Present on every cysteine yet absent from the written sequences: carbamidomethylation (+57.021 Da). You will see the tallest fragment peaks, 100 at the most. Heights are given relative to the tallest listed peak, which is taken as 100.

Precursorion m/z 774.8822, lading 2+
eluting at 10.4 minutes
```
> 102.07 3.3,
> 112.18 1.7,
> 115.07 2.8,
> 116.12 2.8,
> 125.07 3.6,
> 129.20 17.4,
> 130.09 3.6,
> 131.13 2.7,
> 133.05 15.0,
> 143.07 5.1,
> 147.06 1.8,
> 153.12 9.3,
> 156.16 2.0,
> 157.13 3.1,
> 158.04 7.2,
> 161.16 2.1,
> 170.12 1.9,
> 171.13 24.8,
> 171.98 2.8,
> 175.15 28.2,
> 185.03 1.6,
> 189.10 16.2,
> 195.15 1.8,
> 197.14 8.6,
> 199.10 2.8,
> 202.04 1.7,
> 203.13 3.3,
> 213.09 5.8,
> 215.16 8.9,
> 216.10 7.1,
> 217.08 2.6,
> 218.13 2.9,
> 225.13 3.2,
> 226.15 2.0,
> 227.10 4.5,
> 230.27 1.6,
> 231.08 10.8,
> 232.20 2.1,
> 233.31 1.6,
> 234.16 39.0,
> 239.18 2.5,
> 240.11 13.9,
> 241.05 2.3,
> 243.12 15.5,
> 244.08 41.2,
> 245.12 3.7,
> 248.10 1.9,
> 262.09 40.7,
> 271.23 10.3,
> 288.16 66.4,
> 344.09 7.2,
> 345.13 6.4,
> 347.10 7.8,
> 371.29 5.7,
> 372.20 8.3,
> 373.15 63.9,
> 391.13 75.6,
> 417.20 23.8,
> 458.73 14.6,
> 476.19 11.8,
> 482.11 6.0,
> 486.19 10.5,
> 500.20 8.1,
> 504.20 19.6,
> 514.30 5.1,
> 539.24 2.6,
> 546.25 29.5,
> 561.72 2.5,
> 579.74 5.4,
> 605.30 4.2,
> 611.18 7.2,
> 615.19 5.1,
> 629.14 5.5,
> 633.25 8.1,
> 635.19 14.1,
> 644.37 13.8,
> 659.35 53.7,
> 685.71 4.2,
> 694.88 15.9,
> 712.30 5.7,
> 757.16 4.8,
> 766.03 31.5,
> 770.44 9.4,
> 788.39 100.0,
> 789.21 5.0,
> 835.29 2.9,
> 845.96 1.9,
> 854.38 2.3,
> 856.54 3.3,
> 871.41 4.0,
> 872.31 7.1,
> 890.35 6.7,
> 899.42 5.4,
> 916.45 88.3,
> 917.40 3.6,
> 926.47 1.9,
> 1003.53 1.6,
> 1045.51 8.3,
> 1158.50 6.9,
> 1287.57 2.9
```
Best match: CTELEKEIEELR - 99%
Molecular formula: C64H109N17O25S | Mass error: -0.2 ppm | Backbone bonds with an ion: 11 of 11 | Neutral mass: 1547.750 Da | Order not fixed by the main ion series: none
Assignments:
  788.39 y6
  916.45 y7
  391.13 b3
  288.16 y2
  373.15 b3-H2O
  659.35 y5
  244.08 b2-H2O
  262.09 b2
  234.16 a2
  766.03 precursor-H2O^2
  546.25 y4
  175.15 y1
  417.20 y3
  504.20 b4
  694.88 y11^2
  133.05 a1
  458.73 y7^2
  644.37 y10^2
  476.19 a4
  486.19 b4-H2O
  271.23 y2-NH3
  770.44 y6-H2O
  1045.51 y8
  633.25 b5
  158.04 y1-NH3
  872.31 b7-H2O
  890.35 b7
  899.42 y7-NH3
  615.19 b5-H2O
  789.21 y6 13C
  605.30 a5
  917.40 y7 13C
  157.13 y1-H2O
  1287.57 y10
  1003.53 b8

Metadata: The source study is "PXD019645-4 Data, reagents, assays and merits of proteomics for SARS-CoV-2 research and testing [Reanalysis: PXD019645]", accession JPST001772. Digested with trypsin. The experiment used Orbitrap Fusion Lumos as its mass spectrometer. Low-resolution MS/MS; allow 0.5 m/z on fragment masses.